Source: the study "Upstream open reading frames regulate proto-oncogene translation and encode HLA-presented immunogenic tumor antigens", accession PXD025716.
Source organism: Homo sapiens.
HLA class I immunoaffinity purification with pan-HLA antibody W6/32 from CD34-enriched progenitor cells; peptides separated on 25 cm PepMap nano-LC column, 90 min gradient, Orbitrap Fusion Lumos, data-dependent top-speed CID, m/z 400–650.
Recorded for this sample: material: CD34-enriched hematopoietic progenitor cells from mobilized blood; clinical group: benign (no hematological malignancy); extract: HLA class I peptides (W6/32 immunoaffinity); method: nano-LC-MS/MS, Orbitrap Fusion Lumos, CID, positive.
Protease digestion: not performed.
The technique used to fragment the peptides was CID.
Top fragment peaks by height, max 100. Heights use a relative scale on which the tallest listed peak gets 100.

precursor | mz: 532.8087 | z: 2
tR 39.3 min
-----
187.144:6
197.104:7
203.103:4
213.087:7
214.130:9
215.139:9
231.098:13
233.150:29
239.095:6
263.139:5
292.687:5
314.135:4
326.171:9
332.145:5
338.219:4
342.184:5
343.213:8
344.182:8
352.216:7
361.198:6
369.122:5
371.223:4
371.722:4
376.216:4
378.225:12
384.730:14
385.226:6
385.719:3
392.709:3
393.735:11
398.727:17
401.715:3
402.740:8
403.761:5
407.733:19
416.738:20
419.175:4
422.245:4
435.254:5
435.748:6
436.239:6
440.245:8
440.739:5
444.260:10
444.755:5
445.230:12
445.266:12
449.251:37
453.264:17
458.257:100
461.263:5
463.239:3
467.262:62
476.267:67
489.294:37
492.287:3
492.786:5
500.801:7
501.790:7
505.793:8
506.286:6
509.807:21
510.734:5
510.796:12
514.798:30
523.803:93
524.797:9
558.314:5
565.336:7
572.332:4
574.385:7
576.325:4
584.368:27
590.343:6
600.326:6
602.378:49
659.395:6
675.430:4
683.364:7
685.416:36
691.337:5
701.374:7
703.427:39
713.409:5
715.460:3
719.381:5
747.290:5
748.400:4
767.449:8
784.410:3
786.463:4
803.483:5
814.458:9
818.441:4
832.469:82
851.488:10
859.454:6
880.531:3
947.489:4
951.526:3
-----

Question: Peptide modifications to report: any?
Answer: The answer is no.

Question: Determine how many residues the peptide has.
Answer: A total of 9 residues.

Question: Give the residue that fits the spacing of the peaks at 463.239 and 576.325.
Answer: Gap 113.086: leucine or isoleucine (L/I), residue mass 113.084.

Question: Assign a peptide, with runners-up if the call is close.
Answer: {"GRFKLTETL": 0.99}

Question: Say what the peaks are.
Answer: 197.104 [b2-17], 203.103 [internal-TE-28], 213.087 [internal-TE-18], 214.130 [b2], 215.139 [y2-18], 231.098 [internal-TE], 233.150 [y2], 292.687 [b5-18^2], 314.135 [internal-TET-18], 332.145 [internal-TET], 343.213 [b6-18^2], 344.182 [y3-18], 352.216 [b6^2], 361.198 [b3], 407.733 [b7-18^2], 416.738 [b7^2], 445.230 [y4-18], 458.257 [b8-18^2], 463.239 [y4], 467.262 [b8^2], 489.294 [b4], 523.803 [p-18^2], 558.314 [y5-18], 574.385 [a5], 576.325 [y5], 584.368 [b5-18], 602.378 [b5], 675.430 [a6], 685.416 [b6-18], 703.427 [b6], 814.458 [b7-18], 832.469 [b7], 851.488 [y7]

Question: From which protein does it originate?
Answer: Probable helicase with zinc finger domain (HELZ, P42694), residues 509 to 517.